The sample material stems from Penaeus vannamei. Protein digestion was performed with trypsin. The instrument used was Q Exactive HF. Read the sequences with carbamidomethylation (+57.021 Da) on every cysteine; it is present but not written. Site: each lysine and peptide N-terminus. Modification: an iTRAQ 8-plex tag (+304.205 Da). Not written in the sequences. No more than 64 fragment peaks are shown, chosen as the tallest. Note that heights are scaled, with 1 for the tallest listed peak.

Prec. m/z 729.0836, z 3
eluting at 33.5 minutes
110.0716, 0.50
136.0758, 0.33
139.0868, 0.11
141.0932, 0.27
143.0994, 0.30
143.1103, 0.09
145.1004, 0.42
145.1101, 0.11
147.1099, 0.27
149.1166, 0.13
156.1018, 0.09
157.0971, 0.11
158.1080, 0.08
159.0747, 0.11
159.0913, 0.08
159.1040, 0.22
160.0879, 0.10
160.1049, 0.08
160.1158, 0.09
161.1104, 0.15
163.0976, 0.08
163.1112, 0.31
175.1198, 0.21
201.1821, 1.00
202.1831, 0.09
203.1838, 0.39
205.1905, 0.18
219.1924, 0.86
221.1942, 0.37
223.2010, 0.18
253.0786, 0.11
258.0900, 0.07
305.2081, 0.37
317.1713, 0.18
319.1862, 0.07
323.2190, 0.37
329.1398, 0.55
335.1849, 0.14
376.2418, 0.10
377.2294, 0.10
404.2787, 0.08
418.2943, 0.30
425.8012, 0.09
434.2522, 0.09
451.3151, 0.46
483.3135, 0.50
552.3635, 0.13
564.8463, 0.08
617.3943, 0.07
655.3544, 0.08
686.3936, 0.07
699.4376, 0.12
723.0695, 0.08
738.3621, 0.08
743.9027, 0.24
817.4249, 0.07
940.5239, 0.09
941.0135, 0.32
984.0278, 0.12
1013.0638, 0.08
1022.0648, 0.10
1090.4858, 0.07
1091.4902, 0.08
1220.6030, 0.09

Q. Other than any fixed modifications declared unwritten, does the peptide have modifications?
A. No, none.

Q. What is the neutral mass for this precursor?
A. 2184.229 Da; that is (m/z − 1.00728) times 3.

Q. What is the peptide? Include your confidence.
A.
1. IKDYGGEDFTK	0.99

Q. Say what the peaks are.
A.
imm Y: 136.0758
b1: 418.2943
b2^2: 425.8012
y1: 451.3151
b3^2: 483.3135
y2: 552.3635
b4^2: 564.8463
b7^2: 686.3936
y3: 699.4376
precursor-H2O^3: 723.0695
b8^2: 743.9027
b9^2: 817.4249
y8: 1220.6030

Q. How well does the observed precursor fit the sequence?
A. Calculated m/z: 729.0804; error: +4.3 ppm.